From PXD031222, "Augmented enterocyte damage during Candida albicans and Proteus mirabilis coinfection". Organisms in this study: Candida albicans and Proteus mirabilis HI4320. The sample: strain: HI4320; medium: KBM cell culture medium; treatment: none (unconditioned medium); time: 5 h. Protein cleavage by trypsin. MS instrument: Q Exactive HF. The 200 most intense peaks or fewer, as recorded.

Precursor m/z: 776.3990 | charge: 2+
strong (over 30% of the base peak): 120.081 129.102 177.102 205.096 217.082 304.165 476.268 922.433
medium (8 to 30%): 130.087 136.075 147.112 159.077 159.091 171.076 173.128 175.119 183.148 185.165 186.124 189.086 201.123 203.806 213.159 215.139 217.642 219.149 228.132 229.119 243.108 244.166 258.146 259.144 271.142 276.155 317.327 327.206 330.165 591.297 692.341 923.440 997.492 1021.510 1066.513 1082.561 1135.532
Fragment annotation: 120.08 [immonium F], 129.10 [y1-H2O], 130.09 [y1-NH3], 147.11 [y1], 173.13 [int. VT-CO], 177.10 [a2], 185.17 [int. VL-CO], 189.09 [int. TD-CO], 201.12 [int. VT], 205.10 [b2], 213.16 [int. VL], 217.08 [int. TD], 228.13 [int. LN], 258.15 [y2-H2O], 276.16 [y2], 304.17 [b3], 330.17 [int. VTE], 476.27 [y4], 591.30 [y5], 692.34 [y6], 922.43 [y8], 923.44 [y8 isotope], 1021.51 [y9], 1135.53 [y10]
Matches:
1) GFVLNVTETDSIEK (99%)
Intensity explained: 71% | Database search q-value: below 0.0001 | Protein: 3-oxoacyl-[acyl-carrier-protein] reductase (fabG, B4ETC9) | Protein's organism: Proteus mirabilis | Measured neutral mass: 1550.783 Da